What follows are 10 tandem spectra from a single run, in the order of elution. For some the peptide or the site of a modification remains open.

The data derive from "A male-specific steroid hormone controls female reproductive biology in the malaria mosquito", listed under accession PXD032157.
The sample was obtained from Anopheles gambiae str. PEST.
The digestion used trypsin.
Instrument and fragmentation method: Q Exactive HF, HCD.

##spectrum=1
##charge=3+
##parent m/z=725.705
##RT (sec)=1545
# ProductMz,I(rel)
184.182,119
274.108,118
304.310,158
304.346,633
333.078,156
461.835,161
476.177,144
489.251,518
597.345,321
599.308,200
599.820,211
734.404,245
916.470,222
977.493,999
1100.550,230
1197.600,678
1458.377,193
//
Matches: {"RLQAQHQDPPSPSQEQSIK isolated at M+1": 0.90}
Molecular formula: C91H148N30O32; Bonds covered: 5 of 18; Precursor neutral mass: 2174.093 Da (M+1 peak)
Fragment matches: {"b8": 977.493, "y11": 1197.600, "b8++": 489.251, "b5": 597.345, "b6": 734.404, "y10": 1100.550, "y8": 916.470, "y11++": 599.308}

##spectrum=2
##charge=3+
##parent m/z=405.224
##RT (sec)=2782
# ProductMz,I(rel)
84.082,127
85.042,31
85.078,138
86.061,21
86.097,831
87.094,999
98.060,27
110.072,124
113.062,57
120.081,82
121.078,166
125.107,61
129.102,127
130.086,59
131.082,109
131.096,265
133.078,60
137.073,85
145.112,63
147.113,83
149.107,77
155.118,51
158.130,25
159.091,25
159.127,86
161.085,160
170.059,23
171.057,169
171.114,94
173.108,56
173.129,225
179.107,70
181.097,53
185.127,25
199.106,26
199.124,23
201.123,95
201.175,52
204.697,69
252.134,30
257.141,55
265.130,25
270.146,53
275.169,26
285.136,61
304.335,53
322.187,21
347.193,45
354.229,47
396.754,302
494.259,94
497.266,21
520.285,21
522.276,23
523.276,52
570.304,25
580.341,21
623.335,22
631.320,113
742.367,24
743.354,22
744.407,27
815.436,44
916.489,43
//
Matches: not identified
Precursor neutral mass: 1212.650 Da

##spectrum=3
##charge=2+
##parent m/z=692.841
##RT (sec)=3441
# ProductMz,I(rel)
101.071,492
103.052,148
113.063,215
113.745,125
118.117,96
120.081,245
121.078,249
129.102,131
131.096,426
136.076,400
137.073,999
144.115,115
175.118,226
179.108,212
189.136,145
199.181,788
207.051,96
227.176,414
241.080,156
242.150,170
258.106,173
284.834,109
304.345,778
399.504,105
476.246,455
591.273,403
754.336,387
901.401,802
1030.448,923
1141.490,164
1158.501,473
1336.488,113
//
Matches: {"ILQEFYDTGE[Methyl]R": 0.80}
Precursor neutral mass: 1383.667 Da
Fragment matches: {"y8": 1030.448, "y7": 901.401, "a2": 199.181, "imm(Q)": 101.071, "y9": 1158.501, "y4": 476.246, "b2": 227.176, "y5": 591.273, "imm(Y)": 136.076, "y6": 754.336, "imm(F)": 120.081, "y1": 175.118, "int LQ": 242.150, "y9-NH3": 1141.490}

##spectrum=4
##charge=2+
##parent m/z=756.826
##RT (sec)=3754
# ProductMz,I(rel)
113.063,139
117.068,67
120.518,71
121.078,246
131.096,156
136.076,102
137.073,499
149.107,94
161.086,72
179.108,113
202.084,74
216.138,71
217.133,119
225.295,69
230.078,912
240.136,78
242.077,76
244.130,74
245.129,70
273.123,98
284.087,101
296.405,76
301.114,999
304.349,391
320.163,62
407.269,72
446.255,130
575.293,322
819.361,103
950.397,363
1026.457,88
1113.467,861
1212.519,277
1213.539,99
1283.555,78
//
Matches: {"NDAVYMEDE[Methyl]AWR": 0.45, "NDAVYMEDEAWR[Methyl]": 0.40}
The fragments leave the site open.
Precursor neutral mass: 1511.637 Da
Fragment matches (best match): {"b3": 301.114, "b2": 230.078, "y8": 1113.467, "y7": 950.397, "y4": 575.293, "y9": 1212.519, "y6": 819.361, "imm(Y)": 136.076, "b3-NH3": 284.087, "a3": 273.123, "y10": 1283.555, "a2": 202.084}

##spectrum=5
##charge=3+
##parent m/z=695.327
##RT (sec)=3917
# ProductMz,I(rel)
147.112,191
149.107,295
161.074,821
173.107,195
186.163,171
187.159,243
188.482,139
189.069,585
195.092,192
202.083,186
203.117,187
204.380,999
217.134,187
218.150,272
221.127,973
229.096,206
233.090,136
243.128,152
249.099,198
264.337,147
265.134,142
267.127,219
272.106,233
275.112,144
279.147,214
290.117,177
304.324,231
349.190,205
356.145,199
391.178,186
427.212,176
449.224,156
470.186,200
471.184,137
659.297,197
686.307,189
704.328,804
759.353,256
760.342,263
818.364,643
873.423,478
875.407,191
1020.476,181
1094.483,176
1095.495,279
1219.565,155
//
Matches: {"GMTFNSGGLC[Carbamidomethyl]LKNPE[Methyl]DMAK": 0.30, "GMTFNSGGLC[Carbamidomethyl]LKNPED[Methyl]MAK": 0.10}
The fragments leave the site open.
Precursor neutral mass: 2082.959 Da
Fragment matches (best match): {"a2": 161.074, "y6": 704.328, "y7": 818.364, "b2": 189.069, "y2": 218.150, "b3-H2O": 272.106, "y3": 349.190, "int NPE[Methyl]D": 470.186, "int PE[Methyl]D": 356.145, "y1": 147.112, "int SGG": 202.083, "b3": 290.117, "y10": 1219.565}

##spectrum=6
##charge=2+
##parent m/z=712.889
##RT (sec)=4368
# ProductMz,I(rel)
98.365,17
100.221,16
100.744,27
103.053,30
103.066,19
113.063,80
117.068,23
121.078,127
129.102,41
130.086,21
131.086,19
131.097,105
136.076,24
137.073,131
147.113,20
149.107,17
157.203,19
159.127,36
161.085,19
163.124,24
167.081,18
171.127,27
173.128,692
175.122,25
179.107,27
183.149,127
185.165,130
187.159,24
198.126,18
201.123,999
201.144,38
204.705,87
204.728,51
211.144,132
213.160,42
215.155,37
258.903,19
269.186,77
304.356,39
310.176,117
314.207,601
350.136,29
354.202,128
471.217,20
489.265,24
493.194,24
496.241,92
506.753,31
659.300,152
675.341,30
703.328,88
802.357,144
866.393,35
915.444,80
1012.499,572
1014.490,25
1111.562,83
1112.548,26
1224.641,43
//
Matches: {"SIIVPLE[Methyl]YGEYK": 0.90}
Molecular formula: C68H105N13O20; Bonds covered: 9 of 11; Precursor neutral mass: 1423.763 Da
Fragment matches: {"b2": 201.123, "a2": 173.128, "b3": 314.207, "y8": 1012.499, "y5": 659.300, "y6": 802.357, "int PL": 211.144, "int IV-CO": 185.165, "int PLE[Methyl]": 354.202, "int PL-CO": 183.149, "y2": 310.176, "y4": 496.241, "int PLE[Methyl]YGE": 703.328, "y9": 1111.562, "y7": 915.444, "y10": 1224.641, "int IV": 213.160, "y1-H2O": 129.102, "y8++": 506.753, "int YGE": 350.136, "int E[Methyl]YGE": 493.194, "imm(Y)": 136.076, "y1-NH3": 130.086, "y1": 147.113}

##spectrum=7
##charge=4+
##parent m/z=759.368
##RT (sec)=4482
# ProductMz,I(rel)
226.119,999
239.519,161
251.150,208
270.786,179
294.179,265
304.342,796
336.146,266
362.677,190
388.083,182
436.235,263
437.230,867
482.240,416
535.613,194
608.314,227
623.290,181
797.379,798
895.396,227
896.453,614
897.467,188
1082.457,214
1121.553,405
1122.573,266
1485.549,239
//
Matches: {"KDLHNPTYDGWQAVDATPQVLSDGMFK isolated at M+1": 0.60}
Precursor neutral mass: 3033.443 Da (M+1 peak)
Fragment matches: {"b2-H2O": 226.119, "y7": 797.379, "y8": 896.453, "y4": 482.240, "y10": 1121.553, "y2": 294.179, "b5": 608.314, "int LH": 251.150}

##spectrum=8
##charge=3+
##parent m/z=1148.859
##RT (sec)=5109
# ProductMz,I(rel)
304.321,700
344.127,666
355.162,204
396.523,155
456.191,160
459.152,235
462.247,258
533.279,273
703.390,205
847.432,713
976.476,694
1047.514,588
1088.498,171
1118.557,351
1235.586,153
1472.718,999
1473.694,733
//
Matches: {"TLANEGC[Carbamidomethyl]TQIYVDPMDYPEQAAEGSGLATWR isolated at M+1": 0.90}
Molecular formula: C148H223N39O52S2; Bonds covered: 9 of 30; Precursor neutral mass: 3443.555 Da (M+1 peak)
Fragment matches: {"y14": 1472.718, "y8": 847.432, "y9": 976.476, "int DPM": 344.127, "y10": 1047.514, "y11": 1118.557, "y4": 533.279, "y3": 462.247, "int DPMD": 459.152, "y6": 703.390, "int PEQ": 355.162, "b10": 1088.498}

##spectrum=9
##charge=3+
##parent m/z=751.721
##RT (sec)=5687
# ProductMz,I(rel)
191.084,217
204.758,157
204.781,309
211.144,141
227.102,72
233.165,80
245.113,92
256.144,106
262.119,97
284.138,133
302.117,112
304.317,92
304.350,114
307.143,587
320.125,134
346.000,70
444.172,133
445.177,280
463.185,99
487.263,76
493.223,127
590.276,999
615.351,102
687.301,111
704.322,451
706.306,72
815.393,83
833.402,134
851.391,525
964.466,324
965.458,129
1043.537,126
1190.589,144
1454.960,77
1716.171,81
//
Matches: {"SMTE[Methyl]IKEPLFVLFNPWC[Carbamidomethyl]K": 0.90}
Molecular formula: C106H161N23O27S2; Bonds covered: 11 of 17; Precursor neutral mass: 2252.141 Da
Fragment matches: {"y4": 590.276, "y2": 307.143, "y6": 851.391, "y5": 704.322, "y7": 964.466, "b4-H2O": 445.177, "a2": 191.084, "b10": 1190.589, "int PL": 211.144, "b7": 833.402, "b3": 320.125, "int PWC[Carbamidomethyl]": 444.172, "int PW": 284.138, "y3": 493.223, "b9": 1043.537, "b3-H2O": 302.117, "y5-NH3": 687.301, "int PW-CO": 256.144, "b4": 463.185, "int FN": 262.119, "int TE[Methyl]": 245.113, "b7-H2O": 815.393, "int EP": 227.102}

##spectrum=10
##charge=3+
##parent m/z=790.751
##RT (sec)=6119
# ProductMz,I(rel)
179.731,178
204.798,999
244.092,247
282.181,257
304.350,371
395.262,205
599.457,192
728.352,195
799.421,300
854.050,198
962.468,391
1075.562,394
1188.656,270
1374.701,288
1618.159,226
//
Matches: {"TSNEAPLALVDALLYAE[Methyl]HFGPK": 0.35}
Precursor neutral mass: 2369.231 Da
Fragment matches: {"y9": 1075.562, "y8": 962.468, "y7": 799.421, "y12": 1374.701, "y10": 1188.656, "int APL": 282.181}